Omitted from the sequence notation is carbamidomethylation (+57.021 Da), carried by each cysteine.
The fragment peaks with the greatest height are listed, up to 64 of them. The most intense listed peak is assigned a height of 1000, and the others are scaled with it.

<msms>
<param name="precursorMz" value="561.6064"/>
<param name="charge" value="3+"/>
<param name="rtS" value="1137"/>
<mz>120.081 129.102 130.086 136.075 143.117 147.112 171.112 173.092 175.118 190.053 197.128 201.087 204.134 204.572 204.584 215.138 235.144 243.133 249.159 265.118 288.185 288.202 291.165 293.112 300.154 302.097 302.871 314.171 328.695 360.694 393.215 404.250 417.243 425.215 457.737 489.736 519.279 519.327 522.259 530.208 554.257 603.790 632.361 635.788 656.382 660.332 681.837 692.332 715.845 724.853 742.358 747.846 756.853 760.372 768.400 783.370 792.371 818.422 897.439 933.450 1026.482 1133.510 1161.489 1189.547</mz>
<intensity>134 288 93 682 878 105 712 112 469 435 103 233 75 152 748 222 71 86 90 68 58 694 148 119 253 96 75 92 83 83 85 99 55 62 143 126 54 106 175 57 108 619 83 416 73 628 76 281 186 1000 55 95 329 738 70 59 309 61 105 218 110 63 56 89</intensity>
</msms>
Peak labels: 175.118 (y1 +R), 288.202 (y2 +L), 417.243 (y3 +E), 360.694 (y5^2+ +M(+15.99)R), 425.215 (y6^2+ +E), 489.736 (y7^2+ +E), 554.257 (y8^2+ +E), 635.788 (y9^2+ +Y), 692.332 (y10^2+ +L), 756.853 (y11^2+ +E), 792.371 (y12^2+ +A), 171.112 (b2 +VA), 300.154 (b3 +E), 656.382 (y5-CH4SO), 328.695 (y5-CH4SO^2+), 393.215 (y6-CH4SO^2+), 457.737 (y7-CH4SO^2+), 522.259 (y8-CH4SO^2+), 603.790 (y9-CH4SO^2+), 660.332 (y10-CH4SO^2+), 724.853 (y11-CH4SO^2+), 747.846 (y11-H2O^2+), 760.372 (y12-CH4SO^2+), 783.370 (y12-H2O^2+), 143.117 (a2), 314.171 (int. AEL), 136.075 (immonium Y)
ID: VAELYEEEM(+15.99)RELR, 0.99
PTMs: oxidation on M9
Molecular formula: C71H115N19O26S
Calculated mass: 1681.7981 Da
Matched intensity: 65%
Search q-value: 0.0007
Protein match: Desmin (Des, P31001)
Position in protein: 150-162
Taxon: Mus musculus

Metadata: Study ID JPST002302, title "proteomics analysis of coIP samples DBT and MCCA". Sample species: Mus musculus. Experimental condition: genotype: wild type; treatment: IgG control pull-down. The protease here was trypsin. Spectra from Q Exactive, fragmentation method HCD.